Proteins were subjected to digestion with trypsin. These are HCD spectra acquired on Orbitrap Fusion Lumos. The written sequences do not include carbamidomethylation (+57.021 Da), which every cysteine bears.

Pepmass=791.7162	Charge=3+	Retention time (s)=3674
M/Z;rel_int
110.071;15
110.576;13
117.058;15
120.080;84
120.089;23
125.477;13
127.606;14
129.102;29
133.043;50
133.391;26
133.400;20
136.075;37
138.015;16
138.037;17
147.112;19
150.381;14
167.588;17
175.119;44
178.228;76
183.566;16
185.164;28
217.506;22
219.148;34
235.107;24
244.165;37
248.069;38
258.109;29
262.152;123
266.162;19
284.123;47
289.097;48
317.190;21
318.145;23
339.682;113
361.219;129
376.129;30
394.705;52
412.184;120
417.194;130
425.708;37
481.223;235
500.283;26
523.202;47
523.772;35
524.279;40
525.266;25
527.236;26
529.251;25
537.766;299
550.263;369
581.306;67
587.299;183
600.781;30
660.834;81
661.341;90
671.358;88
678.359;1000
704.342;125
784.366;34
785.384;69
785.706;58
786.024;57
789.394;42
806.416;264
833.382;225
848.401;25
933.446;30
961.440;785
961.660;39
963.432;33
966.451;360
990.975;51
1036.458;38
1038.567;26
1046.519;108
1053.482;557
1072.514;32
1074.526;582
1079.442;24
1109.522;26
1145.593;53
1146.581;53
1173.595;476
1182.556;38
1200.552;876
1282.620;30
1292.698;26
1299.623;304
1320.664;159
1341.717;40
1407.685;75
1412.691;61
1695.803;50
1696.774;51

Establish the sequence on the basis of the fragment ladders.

Precursor neutral mass is 2372.127 Da (m/z 791.7162, charge state 3+).

y series, reading in from the C-terminus, initial value water plus a proton (19.018):
y1 175.119: +156.101 = R
y2 262.152: +87.033 = S
y3 361.219: +99.067 = V
y4 524.279: +163.060 = Y
y5 581.306: +57.027 = G
y6 678.359: +97.053 = P
y7 806.416: +128.057 = Q
y8 966.451: +160.035 = C(+57.02)
y9 1053.482: +87.031 = S
y10 1200.552: +147.070 = F
y11 1299.623: +99.071 = V
y12 1412.691: +113.068 = L/I
Delta mass, final y ion to intact peptide (MH+): 960.44 = an unresolved gap

Reading the b ions from the N-terminus, with a proton (1.007) as the start:
b? 550.263: +549.256 = an unresolved gap
b? 704.342: +154.079 = perhaps G + P (order unknown)
b? 833.382: +129.040 = E
b? 961.440: +128.058 = Q
b? 1074.526: +113.086 = L/I
b? 1173.595: +99.069 = V
b? 1320.664: +147.069 = F
b? 1407.685: +87.021 = S

Result: [gap 549.256][gap 154.079]EQLVFSCQPGYVSR, incomplete where a mass is shown. Leu and Ile weigh the same, so both are written L.

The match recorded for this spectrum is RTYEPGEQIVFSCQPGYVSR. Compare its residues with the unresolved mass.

549.256: RTYE, 549.255 by calculation
154.079: PG, 154.074 by calculation
Whole peptide: calculated 2372.122 Da, measured 2372.127.

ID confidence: secure, 99%
Annotated peaks:
| m/z | ion |
|---|---|
| 175.119 | y_1 +R |
| 262.152 | y_2 +S |
| 361.219 | y_3 +V |
| 524.279 | y_4 +Y |
| 581.306 | y_5 +G |
| 678.359 | y_6 +P |
| 339.682 | y_6(2+) |
| 806.416 | y_7 +Q |
| 966.451 | y_8 +C |
| 1053.482 | y_9 +S |
| 1200.552 | y_10 +F |
| 600.781 | y_10(2+) |
| 1299.623 | y_11 +V |
| 1412.691 | y_12 +I |
| 550.263 | b_4 |
| 704.342 | b_6 +PG |
| 833.382 | b_7 +E |
| 417.194 | b_7(2+) |
| 961.440 | b_8 +Q |
| 481.223 | b_8(2+) |
| 1074.526 | b_9 +I |
| 537.766 | b_9(2+) |
| 1173.595 | b_10 +V |
| 587.299 | b_10(2+) |
| 1320.664 | b_11 +F |
| 660.834 | b_11(2+) |
| 1407.685 | b_12 +S |
| 784.366 | b_13(2+) +C |
| 1695.803 | b_14 +Q |
| 848.401 | b_14(2+) |
| 789.394 | y_7-NH3 |
| 394.705 | y_7-H2O(2+) |
| 1036.458 | y_9-NH3 |
| 529.251 | b_9-NH3(2+) |
| 933.446 | a_8 |
| 1145.593 | a_10 |
| 785.706 | prec-H2O(3+) |
| 235.107 | int FS |
| 248.069 | int SC |
| 258.109 | int EQ |
| 284.123 | int EPG |
| 289.097 | int CQ |
| 318.145 | int PGY |
| 376.129 | int SCQ |
| 412.184 | int PGEQ |
| 523.202 | int FSCQ |
| 525.266 | int PGEQI |
| 120.080 | immonium F |
| 133.043 | immonium C(cam) |
| 136.075 | immonium Y |
| 661.341 | b_11(2+) M+1 |